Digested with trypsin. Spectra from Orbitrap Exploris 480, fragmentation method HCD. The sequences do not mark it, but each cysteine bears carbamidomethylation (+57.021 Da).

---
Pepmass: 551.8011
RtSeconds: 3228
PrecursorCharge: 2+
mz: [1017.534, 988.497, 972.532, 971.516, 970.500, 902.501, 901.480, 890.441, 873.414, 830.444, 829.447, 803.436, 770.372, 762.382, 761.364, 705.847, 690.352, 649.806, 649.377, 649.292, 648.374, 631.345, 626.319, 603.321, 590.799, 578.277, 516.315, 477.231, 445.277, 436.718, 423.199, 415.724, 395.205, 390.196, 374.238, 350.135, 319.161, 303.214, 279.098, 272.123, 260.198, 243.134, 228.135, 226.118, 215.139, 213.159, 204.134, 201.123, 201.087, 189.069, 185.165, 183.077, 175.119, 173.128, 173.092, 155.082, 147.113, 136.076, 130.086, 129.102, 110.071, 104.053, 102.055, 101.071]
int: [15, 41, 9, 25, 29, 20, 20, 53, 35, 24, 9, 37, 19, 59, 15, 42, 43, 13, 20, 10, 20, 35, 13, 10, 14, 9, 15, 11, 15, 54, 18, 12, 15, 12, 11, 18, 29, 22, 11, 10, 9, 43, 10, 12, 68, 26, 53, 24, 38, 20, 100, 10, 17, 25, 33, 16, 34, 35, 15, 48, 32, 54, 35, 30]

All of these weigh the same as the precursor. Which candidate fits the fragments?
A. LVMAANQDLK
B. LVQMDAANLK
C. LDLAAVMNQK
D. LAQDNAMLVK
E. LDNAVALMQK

Answer: B

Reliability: 99%
Assigned peaks: 101.071: immonium Q, 104.053: immonium M, 129.102: y1-18, 130.086: y1-17, 147.113: y1, 185.165: a2, 213.159: b2, 260.198: y2, 374.238: y3, 436.718: y8-18^2, 445.277: y4, 516.315: y5, 631.345: y6, 762.382: y7, 873.414: y8-17, 890.441: y8